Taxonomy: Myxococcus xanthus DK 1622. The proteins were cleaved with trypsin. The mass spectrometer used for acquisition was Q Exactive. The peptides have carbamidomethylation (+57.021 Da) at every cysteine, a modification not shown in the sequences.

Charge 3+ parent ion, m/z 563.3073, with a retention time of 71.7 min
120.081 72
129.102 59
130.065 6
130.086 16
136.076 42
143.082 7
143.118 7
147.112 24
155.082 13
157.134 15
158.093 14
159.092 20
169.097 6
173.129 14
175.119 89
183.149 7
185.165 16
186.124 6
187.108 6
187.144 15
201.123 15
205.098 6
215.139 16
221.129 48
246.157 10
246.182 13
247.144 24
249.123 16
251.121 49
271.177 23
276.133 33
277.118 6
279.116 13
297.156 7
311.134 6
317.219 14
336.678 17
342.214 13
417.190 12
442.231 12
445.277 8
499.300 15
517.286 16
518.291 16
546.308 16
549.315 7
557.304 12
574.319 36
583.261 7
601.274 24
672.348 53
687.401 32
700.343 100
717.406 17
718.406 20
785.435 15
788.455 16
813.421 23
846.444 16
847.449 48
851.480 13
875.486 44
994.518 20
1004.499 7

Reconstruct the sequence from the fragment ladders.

The precursor ion (m/z 563.3073, charge 3+) has a neutral mass of 1686.900 Da.

For the y series, read from the C-terminus and start from water plus a proton (19.018):
y1 147.112: +128.094 = K
y2 246.182: +99.070 = V
y3 317.219: +71.037 = A
y4 445.277: +128.058 = Q
y5 574.319: +129.042 = E
y6 687.401: +113.082 = L/I
y7 788.455: +101.054 = T
y8 875.486: +87.031 = S
Whole peptide (MH+) minus the last y ion: 812.42 = an unresolved gap

b ladder, read from the N-terminal end, beginning with a proton (1.007):
b? 417.190: +416.183 = an unresolved gap
b? 601.274: +184.084 = a gap that could be P + S
b? 700.343: +99.069 = V
b? 813.421: +113.078 = L/I

Reading, N- to C-terminus: [416.183 Da][184.084 Da]VLSTLEQAVK (unresolved stretches are given as masses). Leu and Ile weigh the same, so both are written L.

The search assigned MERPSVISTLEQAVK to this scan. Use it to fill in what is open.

416.183 Da is MER, whose residues add up to 416.184.
184.084 Da is PS, whose residues add up to 184.085.
Peptide mass: 1686.897 Da (calculated).

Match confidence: 0.99
Fragment matches:
y1-H2O	129.102
y1-NH3	130.086
y1	147.112
y2	246.182
y3	317.219
b3	417.190
int LEQA	442.231
y4	445.277
parent-H2O+++	557.304
y5	574.319
b5-H2O	583.261
b5	601.274
a6	672.348
y6	687.401
b6	700.343
a7	785.435
y7	788.455
b7	813.421
y8	875.486